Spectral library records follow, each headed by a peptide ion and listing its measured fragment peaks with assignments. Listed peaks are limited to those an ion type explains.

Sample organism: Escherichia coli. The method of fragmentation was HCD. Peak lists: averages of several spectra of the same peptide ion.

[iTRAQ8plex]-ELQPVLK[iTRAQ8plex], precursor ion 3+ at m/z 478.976
Mz 101.07 I 396 annotation immonium Q
Mz 102.06 I 40 annotation immonium E
Mz 305.21 I 175 annotation whole tag
Mz 310.21 I 23 annotation internal-PVL
Mz 380.77 I 40 annotation y4++
Mz 406.26 I 66 annotation a1
Mz 434.25 I 999 annotation b1
Mz 451.32 I 523 annotation y1
Mz 501.34 I 25 annotation y6++
Mz 519.34 I 77 annotation a2
Mz 529.33 I 24 annotation b2-H2O
Mz 547.34 I 392 annotation b2
Mz 564.40 I 431 annotation y2
Mz 647.40 I 67 annotation a3
Mz 657.38 I 18 annotation b3-H2O
Mz 658.37 I 32 annotation b3-NH3
Mz 663.47 I 69 annotation y3
Mz 675.40 I 440 annotation b3
Mz 760.52 I 156 annotation y4
Mz 871.52 I 20 annotation b5
Estimated confidence: very strong

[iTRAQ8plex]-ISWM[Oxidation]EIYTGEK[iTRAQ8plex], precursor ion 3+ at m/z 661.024
Mz 102.06 I 286 annotation immonium E
Mz 104.05 I 118 annotation immonium M
Mz 136.08 I 999 annotation immonium Y
Mz 159.09 I 286 annotation immonium W
Mz 305.21 I 409 annotation whole tag
Mz 390.30 I 78 annotation a1
Mz 418.30 I 709 annotation b1
Mz 451.32 I 935 annotation y1
Mz 487.32 I 125 annotation b2-H2O
Mz 505.33 I 237 annotation b2
Mz 562.35 I 115 annotation y2-H2O
Mz 580.36 I 151 annotation y2
Mz 637.38 I 452 annotation y3
Mz 673.40 I 84 annotation b3-H2O
Mz 691.41 I 232 annotation b3
Mz 738.43 I 300 annotation y4
Mz 774.45 I 96 annotation b4-CH4SO
Mz 838.45 I 167 annotation b4
Mz 883.49 I 68 annotation y5-H2O
Mz 901.49 I 269 annotation y5
Mz 903.49 I 178 annotation b5-CH4SO
Mz 939.49 I 70 annotation a5
Mz 967.49 I 446 annotation b5
Mz 1080.57 I 126 annotation b6
Estimated confidence: very strong